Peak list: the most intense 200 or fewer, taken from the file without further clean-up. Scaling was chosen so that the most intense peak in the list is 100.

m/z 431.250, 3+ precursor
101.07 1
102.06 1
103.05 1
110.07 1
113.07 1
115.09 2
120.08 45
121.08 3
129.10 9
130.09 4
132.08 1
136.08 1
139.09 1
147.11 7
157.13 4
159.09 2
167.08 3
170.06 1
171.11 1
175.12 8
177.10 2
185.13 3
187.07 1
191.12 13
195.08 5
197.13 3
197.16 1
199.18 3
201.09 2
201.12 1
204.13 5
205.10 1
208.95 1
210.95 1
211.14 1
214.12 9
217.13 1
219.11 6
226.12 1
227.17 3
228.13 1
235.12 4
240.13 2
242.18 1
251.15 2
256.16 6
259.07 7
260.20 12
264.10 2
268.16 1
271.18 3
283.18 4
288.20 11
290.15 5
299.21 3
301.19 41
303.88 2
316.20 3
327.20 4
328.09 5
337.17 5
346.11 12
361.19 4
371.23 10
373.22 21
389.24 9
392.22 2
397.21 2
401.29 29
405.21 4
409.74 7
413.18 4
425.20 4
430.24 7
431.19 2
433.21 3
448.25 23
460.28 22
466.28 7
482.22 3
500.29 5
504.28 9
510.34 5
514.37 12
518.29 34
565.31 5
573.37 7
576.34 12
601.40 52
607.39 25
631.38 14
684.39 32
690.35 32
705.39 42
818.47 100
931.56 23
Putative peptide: FAAAILEKFPGK
How sure: secure, 99%
Next best: none in contention
PTMs: none | Formula: C63H98N14O15 | Theoretical neutral mass: 1290.7336 Da | Backbone bonds with an ion: 10 of 11 | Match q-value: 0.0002 | From protein: Isocitrate lyase (PPAR00522_LOCUS6381, A0A7S0YDB3) | Protein positions: 59-70 | Measured neutral mass: 1290.728 Da
Ion assignments: 147.11 y1 +K, 204.13 y2 +G, 301.19 y3 +P, 448.25 y4 +F, 576.34 y5 +K, 705.39 y6 +E, 818.47 y7 +L, 409.74 y7^2+, 931.56 y8 +I, 466.28 y8^2+, 219.11 b2 +FA, 290.15 b3 +A, 361.19 b4 +A, 129.10 y1-H2O, 130.09 y1-NH3, 283.18 y3-H2O, 430.24 y4-H2O, 191.12 a2, 157.13 internal AI-CO, 185.13 internal AI, 199.18 internal IL-CO, 214.12 internal AAA, 227.17 internal IL, 256.16 internal AAI, 327.20 internal AAAI, 371.23 internal LEK, 373.22 internal KFP, 405.21 internal EKF, 518.29 internal LEKF, 102.06 E immonium, 120.08 F immonium, 121.08 F immonium M+1

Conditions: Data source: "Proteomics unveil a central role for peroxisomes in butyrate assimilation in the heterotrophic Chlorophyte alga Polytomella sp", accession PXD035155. The analysed material came from Polytomella sp. SAG 198.80. The sample: strain: SAG 198.80; material: cells; medium: HBP medium with butyrate (1 gC/L); time: exponential growth phase. The enzyme used for digestion was trypsin. Recorded on Q Exactive HF.